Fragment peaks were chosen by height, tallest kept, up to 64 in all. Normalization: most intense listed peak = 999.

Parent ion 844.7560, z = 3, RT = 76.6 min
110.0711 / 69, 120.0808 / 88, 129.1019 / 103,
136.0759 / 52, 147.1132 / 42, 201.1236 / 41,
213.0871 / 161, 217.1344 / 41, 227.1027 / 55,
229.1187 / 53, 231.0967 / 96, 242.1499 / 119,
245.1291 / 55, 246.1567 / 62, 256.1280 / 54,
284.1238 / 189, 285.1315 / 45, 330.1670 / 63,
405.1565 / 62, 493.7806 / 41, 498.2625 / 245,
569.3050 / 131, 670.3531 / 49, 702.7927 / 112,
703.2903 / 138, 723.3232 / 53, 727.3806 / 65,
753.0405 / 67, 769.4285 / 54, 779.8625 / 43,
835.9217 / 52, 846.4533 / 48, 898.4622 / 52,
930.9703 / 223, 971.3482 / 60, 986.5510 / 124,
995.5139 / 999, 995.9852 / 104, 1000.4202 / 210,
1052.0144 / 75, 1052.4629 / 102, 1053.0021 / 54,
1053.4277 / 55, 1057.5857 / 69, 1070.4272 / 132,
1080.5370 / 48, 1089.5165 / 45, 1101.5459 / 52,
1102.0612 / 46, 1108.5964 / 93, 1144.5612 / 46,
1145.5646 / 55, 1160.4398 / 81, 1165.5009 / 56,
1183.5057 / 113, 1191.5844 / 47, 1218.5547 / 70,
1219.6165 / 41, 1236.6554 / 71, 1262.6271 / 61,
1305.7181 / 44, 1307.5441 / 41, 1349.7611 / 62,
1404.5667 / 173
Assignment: ATMQTYC(cam)DVILQIPEVTPHSTK (99%)
Modifications: carbamidomethylation on C7
Molecular formula: C110H178N28O36S2
Theoretical neutral mass: 2531.2400 Da
Mass error: +2.4 ppm
Matched intensity: 41%
Bond coverage: 11 of 21
Protein: Conserved oligomeric Golgi complex subunit 7 (Cog7, Q3UM29)
Location: 688-709
Protein's organism: Mus musculus
Neutral mass: 2531.246 Da
Fragment assignments: {"y1": 147.1132, "y5": 569.3050, "y6": 670.3531, "y7": 769.4285, "y8": 898.4622, "y9": 995.5139, "y9++": 498.2625, "y10": 1108.5964, "y11": 1236.6554, "y12": 1349.7611, "b8": 971.3482, "b9": 1070.4272, "b10": 1183.5057, "y1-H2O": 129.1019, "y11-NH3": 1219.6165, "b10-H2O": 1165.5009, "int EVT": 330.1670, "Imm-H": 110.0711, "Imm-Y": 136.0759}

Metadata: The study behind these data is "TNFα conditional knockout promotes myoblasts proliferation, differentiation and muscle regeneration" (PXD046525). The sample was taken from Mus musculus. Experimental condition: material: primary myoblasts; genotype: floxed control (Tnf flox); time: 2 days differentiation; extract: cytoplasmic protein fraction. Digestion was done with trypsin. These are HCD spectra acquired on Orbitrap Exploris 480.